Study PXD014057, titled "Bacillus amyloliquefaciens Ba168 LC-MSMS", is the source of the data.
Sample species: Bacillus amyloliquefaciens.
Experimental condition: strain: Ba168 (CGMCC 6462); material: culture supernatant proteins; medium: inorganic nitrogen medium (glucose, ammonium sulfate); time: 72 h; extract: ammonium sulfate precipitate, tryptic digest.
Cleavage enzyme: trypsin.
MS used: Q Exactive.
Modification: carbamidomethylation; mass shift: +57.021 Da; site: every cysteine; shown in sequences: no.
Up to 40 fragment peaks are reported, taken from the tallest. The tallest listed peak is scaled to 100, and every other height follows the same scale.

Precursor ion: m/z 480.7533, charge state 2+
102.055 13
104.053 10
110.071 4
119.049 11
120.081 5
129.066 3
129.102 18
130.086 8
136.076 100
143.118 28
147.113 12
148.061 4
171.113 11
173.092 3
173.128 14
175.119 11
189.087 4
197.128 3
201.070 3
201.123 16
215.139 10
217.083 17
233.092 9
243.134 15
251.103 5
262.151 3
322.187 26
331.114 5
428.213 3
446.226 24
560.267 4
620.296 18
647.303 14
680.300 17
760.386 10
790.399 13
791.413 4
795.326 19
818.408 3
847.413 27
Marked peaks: 129.102 y1-H2O; 130.086 y1-NH3; 147.113 y1; 173.128 a2; 201.123 b2; 428.213 y4-H2O; 446.226 y4; 560.267 y5; 647.303 y6; 760.386 y7; 847.413 y8
Likeliest peptide: ISLSNPSDK 0.99
PTMs: none | Chemical formula: C40H69N11O16 | Calculated monoisotopic mass: 959.4924 Da | Cleavages seen: 6 of 8 | Precursor neutral mass: 959.492 Da